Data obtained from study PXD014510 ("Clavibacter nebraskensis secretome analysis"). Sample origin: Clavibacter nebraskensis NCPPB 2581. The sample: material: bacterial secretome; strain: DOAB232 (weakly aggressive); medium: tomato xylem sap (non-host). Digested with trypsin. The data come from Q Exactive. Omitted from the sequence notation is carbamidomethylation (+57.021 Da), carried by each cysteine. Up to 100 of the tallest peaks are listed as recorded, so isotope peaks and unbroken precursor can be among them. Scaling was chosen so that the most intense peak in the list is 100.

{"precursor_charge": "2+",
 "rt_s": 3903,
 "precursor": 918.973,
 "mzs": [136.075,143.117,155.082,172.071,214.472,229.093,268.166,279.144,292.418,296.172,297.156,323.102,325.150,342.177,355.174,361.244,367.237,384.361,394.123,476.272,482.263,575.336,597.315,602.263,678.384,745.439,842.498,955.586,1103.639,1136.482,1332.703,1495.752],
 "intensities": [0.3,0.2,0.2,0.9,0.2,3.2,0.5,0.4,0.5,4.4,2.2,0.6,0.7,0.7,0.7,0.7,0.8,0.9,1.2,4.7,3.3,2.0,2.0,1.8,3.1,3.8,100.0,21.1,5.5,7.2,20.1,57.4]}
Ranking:
  GNGIYDDFLPGLVDTLK: confident, 99%
Mods: none | Calculated mass: 1835.9305 Da | Intensity explained: 89% | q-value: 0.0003 | Protein: Sugar ABC transporter, substrate binding protein (CMN_00118, A0AAI8ZFS1) | Taxon: Clavibacter nebraskensis | Neutral mass: 1835.931 Da | Order taken from the database: G1-N2, D6-F8, G11-L12, T15-K17
Peaks accounted for: 136.075 is imm(Y) | 155.082 is internal PG | 172.071 is b2 | 229.093 is b3 | 268.166 is internal LPG | 325.150 is b4-NH3 | 342.177 is b4 | 361.244 is y3 | 367.237 is internal PGLV | 394.123 is internal YDD | 476.272 is y4 | 482.263 is internal PGLVD | 575.336 is y5 | 602.263 is b6-H2O | 745.439 is y7 | 842.498 is y8 | 955.586 is y9 | 1332.703 is y12 | 1495.752 is y13